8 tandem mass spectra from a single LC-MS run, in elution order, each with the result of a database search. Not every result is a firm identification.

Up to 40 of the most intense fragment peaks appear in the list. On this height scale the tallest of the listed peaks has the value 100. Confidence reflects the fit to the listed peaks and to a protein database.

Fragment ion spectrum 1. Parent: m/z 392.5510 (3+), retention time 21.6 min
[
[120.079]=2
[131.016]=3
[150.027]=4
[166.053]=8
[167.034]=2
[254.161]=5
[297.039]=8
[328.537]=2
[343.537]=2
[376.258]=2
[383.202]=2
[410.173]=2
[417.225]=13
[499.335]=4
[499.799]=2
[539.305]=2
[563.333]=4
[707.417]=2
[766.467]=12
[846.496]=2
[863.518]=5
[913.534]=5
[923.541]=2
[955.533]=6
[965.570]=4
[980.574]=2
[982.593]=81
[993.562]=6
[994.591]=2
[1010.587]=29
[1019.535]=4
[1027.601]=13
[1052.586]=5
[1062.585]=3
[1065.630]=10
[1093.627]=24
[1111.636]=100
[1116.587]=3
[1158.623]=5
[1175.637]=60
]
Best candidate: RPERVKPFM(ox)
Chance of being right: 99%
Precursor error: +2.6 ppm
Protein match: Translationally-controlled tumor protein (TPT1, P13693)
Residues: 107-115
Protein's organism: Homo sapiens
Order not fixed by the main ion series: V5-K6
Ions assigned: immonium F = 120.08 | y1 = 166.05 | b2 = 254.16 | b3 = 383.20 | y3 = 410.17 | b4 = 539.31 | b6 = 766.47 | b7-NH3 = 846.50 | b7 = 863.52 | y8-CH4SO = 955.53 | a8 = 982.59 | b8-NH3 = 993.56 | b8 = 1010.59 | y8 = 1019.54 | precursor = 1175.64

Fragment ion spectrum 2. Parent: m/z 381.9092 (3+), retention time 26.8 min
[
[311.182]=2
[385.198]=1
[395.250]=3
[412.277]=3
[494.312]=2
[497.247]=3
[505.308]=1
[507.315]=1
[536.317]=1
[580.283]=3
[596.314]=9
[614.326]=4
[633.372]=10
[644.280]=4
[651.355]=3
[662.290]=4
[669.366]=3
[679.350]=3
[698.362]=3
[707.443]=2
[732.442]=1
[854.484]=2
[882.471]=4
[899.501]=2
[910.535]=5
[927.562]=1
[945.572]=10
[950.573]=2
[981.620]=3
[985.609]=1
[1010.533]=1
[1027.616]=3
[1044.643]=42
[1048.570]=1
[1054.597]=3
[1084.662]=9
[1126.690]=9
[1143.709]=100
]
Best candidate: no peptide assigned

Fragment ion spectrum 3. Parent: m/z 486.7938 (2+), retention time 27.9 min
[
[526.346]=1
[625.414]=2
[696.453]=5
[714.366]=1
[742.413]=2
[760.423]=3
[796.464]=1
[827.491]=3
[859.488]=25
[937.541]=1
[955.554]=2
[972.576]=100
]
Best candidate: GAMAVRRVL
Chance of being right: 60%
Ions assigned: y4-NH3 = 526.35 | y5-NH3 = 625.41 | y6-NH3 = 696.45 | b7 = 742.41 | y7-NH3 = 827.49 | precursor = 972.58

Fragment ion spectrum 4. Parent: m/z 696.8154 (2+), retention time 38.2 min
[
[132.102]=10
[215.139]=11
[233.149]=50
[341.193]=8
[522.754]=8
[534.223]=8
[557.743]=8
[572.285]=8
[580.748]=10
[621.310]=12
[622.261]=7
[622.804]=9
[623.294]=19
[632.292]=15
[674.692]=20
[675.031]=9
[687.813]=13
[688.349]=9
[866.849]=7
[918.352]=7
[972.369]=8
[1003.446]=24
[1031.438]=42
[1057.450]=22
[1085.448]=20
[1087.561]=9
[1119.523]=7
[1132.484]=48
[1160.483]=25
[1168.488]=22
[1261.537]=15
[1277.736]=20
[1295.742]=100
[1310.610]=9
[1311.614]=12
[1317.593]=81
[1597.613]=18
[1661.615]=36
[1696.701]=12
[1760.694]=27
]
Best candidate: no reliable match

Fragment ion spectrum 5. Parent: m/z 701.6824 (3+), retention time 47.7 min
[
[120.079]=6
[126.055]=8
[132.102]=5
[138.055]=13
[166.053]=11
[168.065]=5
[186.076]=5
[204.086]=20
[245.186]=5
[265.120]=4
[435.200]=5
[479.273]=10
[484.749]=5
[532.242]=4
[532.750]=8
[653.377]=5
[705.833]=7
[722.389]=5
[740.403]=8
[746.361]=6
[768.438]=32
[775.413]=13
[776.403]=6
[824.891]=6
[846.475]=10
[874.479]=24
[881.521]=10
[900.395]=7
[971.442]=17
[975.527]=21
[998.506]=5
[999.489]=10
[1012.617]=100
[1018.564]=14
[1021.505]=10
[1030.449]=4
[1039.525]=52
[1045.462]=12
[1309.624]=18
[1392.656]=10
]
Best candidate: not identified

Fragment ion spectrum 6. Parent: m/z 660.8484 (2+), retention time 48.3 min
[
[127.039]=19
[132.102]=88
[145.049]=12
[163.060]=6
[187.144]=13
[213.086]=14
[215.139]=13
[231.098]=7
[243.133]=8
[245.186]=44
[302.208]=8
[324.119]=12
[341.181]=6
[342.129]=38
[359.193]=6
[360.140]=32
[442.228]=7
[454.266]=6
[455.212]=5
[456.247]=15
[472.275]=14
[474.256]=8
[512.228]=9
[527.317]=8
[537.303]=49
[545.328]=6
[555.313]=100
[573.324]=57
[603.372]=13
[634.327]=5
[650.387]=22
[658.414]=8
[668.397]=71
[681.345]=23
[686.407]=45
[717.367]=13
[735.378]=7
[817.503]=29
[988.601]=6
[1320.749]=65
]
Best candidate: unassigned

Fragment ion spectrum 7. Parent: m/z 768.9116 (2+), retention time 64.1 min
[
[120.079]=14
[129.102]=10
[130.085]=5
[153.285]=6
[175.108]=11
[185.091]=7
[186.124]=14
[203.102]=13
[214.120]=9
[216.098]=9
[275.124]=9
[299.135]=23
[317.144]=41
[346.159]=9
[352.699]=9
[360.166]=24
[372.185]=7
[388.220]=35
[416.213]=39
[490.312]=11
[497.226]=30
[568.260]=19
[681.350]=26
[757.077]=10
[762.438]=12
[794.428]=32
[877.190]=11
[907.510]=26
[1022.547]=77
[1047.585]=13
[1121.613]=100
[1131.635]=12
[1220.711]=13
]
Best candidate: TTNVVDIILAHHFG
Chance of being right: 99%
Precursor error: -0.6 ppm
Protein match: Protein NDRG3 (NDRG3, Q9UGV2)
Residues: 182-195
Protein's organism: Homo sapiens
Order not fixed by the main ion series: H12-G14
Ions assigned: immonium F = 120.08 | a2 = 175.11 | b2-H2O = 185.09 | NV-CO internal = 186.12 | b2 = 203.10 | NV internal = 214.12 | TN internal = 216.10 | HH internal = 275.12 | b3-H2O = 299.14 | b3 = 317.14 | AHH internal = 346.16 | y3 = 360.17 | a4 = 388.22 | b4 = 416.21 | y4 = 497.23 | y5 = 568.26 | y6 = 681.35 | y7 = 794.43 | y8 = 907.51 | y9 = 1022.55 | y10 = 1121.61

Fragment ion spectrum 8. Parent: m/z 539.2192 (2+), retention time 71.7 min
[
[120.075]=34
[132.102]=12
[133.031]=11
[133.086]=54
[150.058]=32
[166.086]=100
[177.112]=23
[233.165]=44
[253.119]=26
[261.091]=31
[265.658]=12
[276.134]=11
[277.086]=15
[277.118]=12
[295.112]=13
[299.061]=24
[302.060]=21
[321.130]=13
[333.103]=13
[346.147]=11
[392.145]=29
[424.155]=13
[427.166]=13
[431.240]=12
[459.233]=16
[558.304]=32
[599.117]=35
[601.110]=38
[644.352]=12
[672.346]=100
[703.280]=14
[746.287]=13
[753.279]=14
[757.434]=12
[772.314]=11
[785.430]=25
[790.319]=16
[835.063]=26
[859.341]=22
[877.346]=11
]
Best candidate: LFDEFM(ox)EM
Chance of being right: 30%
Ions assigned: y1 = 150.06 | a2 = 233.17 | y2-H2O = 261.09 | y6-CH4SO = 753.28

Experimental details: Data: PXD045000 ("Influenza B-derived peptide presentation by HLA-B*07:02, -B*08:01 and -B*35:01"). In terms of species, the sample is from Homo sapiens. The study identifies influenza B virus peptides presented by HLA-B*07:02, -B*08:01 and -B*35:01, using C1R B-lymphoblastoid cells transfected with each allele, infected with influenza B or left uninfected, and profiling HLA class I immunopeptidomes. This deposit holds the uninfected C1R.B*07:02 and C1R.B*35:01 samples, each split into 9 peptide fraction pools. Experimental condition: strain: C1R.B*07:02; material: B-lymphoblastoid cells; genotype: transfected with HLA-B*07:02; treatment: uninfected; extract: HLA class I peptides immunopurified with W6/32 antibody; fraction: pool 5. Digestion: none; peptides measured without protease treatment. Spectra were acquired on Q Exactive.